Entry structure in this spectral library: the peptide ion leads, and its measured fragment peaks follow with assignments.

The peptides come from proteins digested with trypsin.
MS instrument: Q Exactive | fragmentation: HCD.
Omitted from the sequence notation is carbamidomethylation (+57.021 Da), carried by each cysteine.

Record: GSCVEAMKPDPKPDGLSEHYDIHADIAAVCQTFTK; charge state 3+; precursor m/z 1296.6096
270.108 / 4 <int PDG>
285.155 / 5
287.081 / 24 <b(3)-18>
289.096 / 10 <int CQ>
300.156 / 7 <int VEA>
305.091 / 18 <b(3)>
313.150 / 16
323.171 / 5
327.130 / 4
341.182 / 11 <int KPD>
369.177 / 7
372.133 / 12 <int CQT-18>
376.165 / 4 <a(4)>
389.148 / 7 <int CVE>
390.144 / 7 <int CQT>
395.229 / 17 <y(3)>
404.160 / 11 <b(4)>
416.157 / 4 <int HYD>
437.215 / 6 <int DIHA>
438.235 / 9 <int KPDP>
442.172 / 5
460.186 / 8 <int CVEA>
472.223 / 4 <int MKPD>
495.221 / 6
496.277 / 19 <y(4)>
513.231 / 7
515.192 / 5 <b(5)-18>
529.242 / 4 <int HYDI>
533.203 / 8 <b(5)>
543.261 / 8
559.216 / 4
571.218 / 5
576.247 / 6 <a(6)>
586.230 / 17 <b(6)-18>
604.240 / 31 <b(6)>
607.307 / 4 <y(5)-17>
608.346 / 4
624.335 / 8 <y(5)>
642.256 / 8
650.314 / 5 <int PDPKPD>
659.279 / 6
672.303 / 7
717.269 / 12 <b(7)-18>
731.362 / 4 <y(13)^2>
731.862 / 6 <y(13)^2 13C>
735.280 / 29 <b(7)>
784.366 / 36 <y(6)>
802.333 / 4
824.418 / 6
883.434 / 15 <y(7)>
954.471 / 16 <y(8)>
961.481 / 5
979.117 / 6
995.477 / 6 <y(17)^2>
1014.415 / 6
1016.005 / 6
1025.508 / 21 <y(9)>
1036.491 / 5
1052.186 / 4
1075.455 / 100 <b(10)>
1119.879 / 5
1124.534 / 5
1138.594 / 16 <y(10)>
1157.511 / 8 <b(21)^2>
1158.013 / 16 <b(21)^2 13C>
1159.533 / 6
1160.551 / 4
1180.064 / 4 <y(21)-17^2>
1188.569 / 19 <y(21)^2>
1201.063 / 6
1214.052 / 6 <b(22)^2>
1214.554 / 11 <b(22)^2 13C>
1239.563 / 17
1248.571 / 4
1253.621 / 15 <y(11)>
1282.581 / 8 <b(23)^2>
1290.604 / 7 <p-18^3>
1294.604 / 13 <y(23)^2>
1300.599 / 5 <b(12)>
1318.111 / 5 <b(24)^2>
1324.658 / 17 <y(12)>
1334.633 / 6
1352.651 / 9
1375.616 / 7 <b(25)^2>
1398.178 / 10 <y(25)-18^2>
1398.678 / 20 <y(25)-17^2>
1407.184 / 66 <y(25)^2>
1432.152 / 4 <b(26)^2>
1451.645 / 5
1461.715 / 20 <y(13)>
1467.671 / 4 <b(27)^2>
1489.713 / 6
1512.684 / 8 <b(14)>
1513.226 / 11 <y(27)^2>
1552.726 / 4 <b(29)^2>
1574.801 / 13 <y(14)>
1577.783 / 5
1675.776 / 7
1689.830 / 6 <y(15)>
1852.885 / 4 <y(16)>
P(correct): 0.99

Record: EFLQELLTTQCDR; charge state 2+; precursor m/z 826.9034
115.087 / 7
120.081 / 58 <F immonium>
129.066 / 5
129.102 / 24
130.086 / 6
131.118 / 12
136.076 / 25
141.102 / 4
147.113 / 11
155.081 / 6
158.093 / 4 <y(1)-17>
159.092 / 11
169.134 / 14
173.128 / 4
175.119 / 59 <y(1)>
185.092 / 5
185.165 / 4
186.091 / 5
187.072 / 4
197.129 / 6 <int LT-18>
199.181 / 5 <int LL-28>
201.087 / 4
201.124 / 5
207.113 / 7
212.103 / 7 <int TQ-18>
213.087 / 10
215.139 / 10 <int LT>
217.137 / 7
225.124 / 11 <int EL-18>
226.119 / 20
227.103 / 6
227.176 / 4 <int LL>
228.134 / 5
230.114 / 40 <int TQ>
231.113 / 28
233.165 / 9 <int FL-28>
240.098 / 11 <int QE-18>
241.082 / 11
242.150 / 49 <int LQ>
243.134 / 14 <int EL>
244.093 / 5
247.112 / 9
249.124 / 87 <a(2)>
249.160 / 11
258.109 / 47 <int QE>
259.093 / 5
259.108 / 24 <b(2)-18>
261.159 / 6 <int FL>
272.176 / 5
277.118 / 79 <b(2)>
277.155 / 10
285.156 / 7
290.146 / 7 <y(2)>
294.181 / 6
297.156 / 9
310.115 / 8
326.171 / 7
344.197 / 10
345.181 / 5
353.182 / 8 <int LQE-18>
354.166 / 21
371.192 / 38 <int LQE>
387.152 / 4
389.218 / 13 <int FLQ>
390.202 / 14 <b(3)>
407.229 / 5
423.199 / 4
433.149 / 8 <y(3)-17>
441.250 / 4
450.178 / 17 <y(3)>
466.231 / 5
467.252 / 6
472.254 / 4
484.278 / 6 <int LQEL>
500.249 / 11 <b(4)-18>
501.236 / 4 <b(4)-17>
518.259 / 7 <b(4)>
561.209 / 5 <y(4)-17>
578.235 / 19 <y(4)>
614.293 / 4
614.794 / 4
623.298 / 11 <y(10)-18^2>
629.293 / 18 <b(5)-18>
647.307 / 7 <b(5)>
662.258 / 4 <y(5)-17>
679.283 / 45 <y(5)>
686.352 / 8
733.320 / 6
736.304 / 7
762.322 / 4 <y(6)-18>
763.310 / 4 <y(6)-17>
780.331 / 100 <y(6)>
785.422 / 4
893.415 / 79 <y(7)>
1006.499 / 48 <y(8)>
1117.531 / 6 <y(9)-18>
1135.542 / 52 <y(9)>
1246.581 / 7 <y(10)-17>
1263.601 / 19 <y(10)>
1376.691 / 5 <y(11)>
P(correct): 0.99

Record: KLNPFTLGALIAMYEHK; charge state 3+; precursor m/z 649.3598
136.076 / 27 <Y immonium>
136.087 / 4
147.113 / 24 <y(1)>
156.077 / 29
157.134 / 18 <int AL-28>
158.093 / 3
159.092 / 7
169.134 / 4
171.113 / 8 <int LG>
173.129 / 10
175.091 / 10 <int AM-28>
175.119 / 22
185.129 / 17 <int AL>
185.165 / 4
186.088 / 6
187.108 / 10
187.145 / 11 <int TL-28>
197.129 / 8 <int TL-18>
198.124 / 8
199.181 / 21 <int LI-28>
201.124 / 8
203.085 / 8 <int AM>
215.139 / 14 <int TL>
217.134 / 11 <int PF-28>
219.149 / 14
221.104 / 11
224.176 / 7 <b(2)-18>
227.176 / 8 <int LI>
228.134 / 4 <int LN>
235.109 / 9
239.115 / 11 <int EH-28>
242.150 / 16 <int LGA>
244.166 / 7
245.129 / 13 <int PF>
247.144 / 7
249.098 / 21 <int EH-18>
257.136 / 13
266.161 / 54 <y(2)-18>
267.108 / 21 <int EH>
284.172 / 100 <y(2)>
285.120 / 6
293.114 / 8 <int YE>
294.182 / 7
303.051 / 7
306.110 / 4
311.208 / 7
321.156 / 7
328.166 / 15 <int PFT-18>
338.184 / 8
338.219 / 4 <b(3)-18>
339.204 / 9 <b(3)-17>
342.198 / 4 <b(6)-18^2>
346.177 / 17 <int PFT>
356.229 / 16 <b(3)>
359.173 / 6 <int NPF>
389.682 / 11 <y(6)^2>
395.204 / 24 <y(3)-18>
398.740 / 8 <b(7)-18^2>
413.215 / 19 <y(3)>
427.744 / 4 <b(8)-17^2>
430.172 / 13 <int YEH>
436.257 / 19 <b(8)^2>
441.251 / 3
442.210 / 4
448.184 / 4
463.262 / 4 <b(9)-17^2>
471.777 / 7 <b(9)^2>
485.251 / 20
489.257 / 9
495.192 / 4 <int AMYE>
517.252 / 17
558.269 / 4 <y(4)-18>
561.216 / 4 <int MYEH>
576.278 / 34 <y(4)>
587.319 / 12 <int PFTLGA>
600.352 / 4 <b(5)>
604.253 / 12
632.250 / 16
683.391 / 15 <b(6)-18>
701.404 / 16 <b(6)>
707.317 / 38 <y(5)>
717.339 / 7
731.348 / 25
745.337 / 8
760.346 / 10 <y(6)-18>
778.355 / 92 <y(6)>
814.487 / 4 <b(7)>
830.418 / 10
871.504 / 24 <b(8)>
891.441 / 33 <y(7)>
914.551 / 4 <a(9)>
924.533 / 9 <b(9)-18>
942.541 / 45 <b(9)>
977.484 / 7
1004.523 / 6 <y(8)>
1008.466 / 3
1055.626 / 31 <b(10)>
1109.512 / 7
1132.592 / 4 <y(10)>
1133.588 / 4 <y(10) 13C>
P(correct): 0.99

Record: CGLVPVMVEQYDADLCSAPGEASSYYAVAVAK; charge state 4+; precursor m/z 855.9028
235.108 / 3 <int YA>
240.098 / 14 <int EQ-18>
242.150 / 5 <int AVA>
243.134 / 3
247.108 / 1
248.070 / 4 <int CS>
251.103 / 4 <int SY>
256.130 / 6 <int SAP>
258.109 / 14 <int EQ>
270.182 / 3 <int GLV>
272.124 / 3
274.122 / 5 <int LC>
275.103 / 1
279.098 / 5 <int YD>
284.124 / 31 <int PGE>
287.055 / 12
298.140 / 2
299.140 / 1 <int YY-28>
300.156 / 3 <int ADL>
301.097 / 11 <int CSA-18>
303.148 / 11 <a(3)>
308.125 / 1
317.218 / 10 <y(3)>
319.107 / 5 <int CSA>
327.132 / 3 <int YY>
327.166 / 2
328.169 / 13 <int PVM>
331.128 / 1
331.144 / 100 <b(3)>
333.140 / 4
334.176 / 2 <int YAV>
336.119 / 2
341.219 / 2 <int AVAV>
355.161 / 23 <int APGE>
357.177 / 4 <int VEQ>
360.159 / 4 <int MVE>
375.168 / 1
386.215 / 1
388.256 / 15 <y(4)>
389.147 / 4 <int DLC>
390.129 / 1
398.172 / 3 <int YYA>
399.243 / 4
402.217 / 12 <a(4)>
403.162 / 3
405.212 / 1 <int YAVA>
407.157 / 4 <int QYD>
415.182 / 2 <int DADL>
424.183 / 3
427.237 / 11 <int VPVM>
430.212 / 30 <b(4)>
432.212 / 1
442.158 / 1
442.194 / 6 <int PGEAS>
465.162 / 6 <int YDAD>
467.193 / 1
468.229 / 2
470.334 / 1
471.337 / 3
484.260 / 1
487.325 / 7 <y(5)>
488.218 / 1 <int MVEQ>
518.189 / 4
527.267 / 5 <b(5)>
547.219 / 3
554.225 / 2
556.281 / 7 <int PVMVE>
558.363 / 9 <y(6)>
561.251 / 3
575.210 / 3
576.194 / 1
585.300 / 3
593.221 / 1
626.334 / 15 <b(6)>
643.270 / 2
655.307 / 2
658.307 / 5
660.317 / 3
684.339 / 6 <int PVMVEQ>
704.255 / 2
706.859 / 8 <y(14)^2>
721.426 / 9 <y(7)>
722.264 / 3
729.380 / 3 <a(7)>
757.373 / 19 <b(7)>
821.332 / 3
835.344 / 1
837.344 / 1
884.485 / 6 <y(8)>
926.388 / 4
962.428 / 3
971.519 / 6 <y(9)>
1058.550 / 6 <y(10)>
1096.500 / 3
1113.541 / 1 <b(10)>
1129.585 / 4 <y(11)>
1148.496 / 4
1195.559 / 2
1316.658 / 1
1412.710 / 11 <y(14)>
P(correct): 0.99